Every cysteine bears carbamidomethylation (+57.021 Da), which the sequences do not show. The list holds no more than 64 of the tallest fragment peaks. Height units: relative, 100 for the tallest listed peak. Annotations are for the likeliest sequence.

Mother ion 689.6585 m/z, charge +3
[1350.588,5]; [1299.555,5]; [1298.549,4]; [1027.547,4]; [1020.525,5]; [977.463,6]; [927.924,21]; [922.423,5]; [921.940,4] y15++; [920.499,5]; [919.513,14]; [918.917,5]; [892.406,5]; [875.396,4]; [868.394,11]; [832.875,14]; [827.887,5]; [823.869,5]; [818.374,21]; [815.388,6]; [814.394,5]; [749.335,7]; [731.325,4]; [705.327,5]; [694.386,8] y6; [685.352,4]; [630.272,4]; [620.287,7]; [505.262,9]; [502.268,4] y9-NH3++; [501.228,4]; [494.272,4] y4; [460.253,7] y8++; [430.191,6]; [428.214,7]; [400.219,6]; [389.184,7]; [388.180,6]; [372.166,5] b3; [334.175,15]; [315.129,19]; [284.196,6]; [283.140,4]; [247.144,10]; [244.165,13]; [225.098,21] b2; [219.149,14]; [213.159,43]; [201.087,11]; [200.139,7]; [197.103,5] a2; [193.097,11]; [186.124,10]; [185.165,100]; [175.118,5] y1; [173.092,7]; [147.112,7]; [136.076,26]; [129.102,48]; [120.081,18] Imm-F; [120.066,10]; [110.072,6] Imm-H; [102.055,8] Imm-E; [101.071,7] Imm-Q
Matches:
* SHFECEKETPQSLAFTR: more likely than not

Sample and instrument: Organism of origin: Mus musculus. Experimental condition: genotype: wild type; material: lung; extract: integral membrane fraction (carbonate-extracted); time: adult. The proteins underwent trypsin digestion.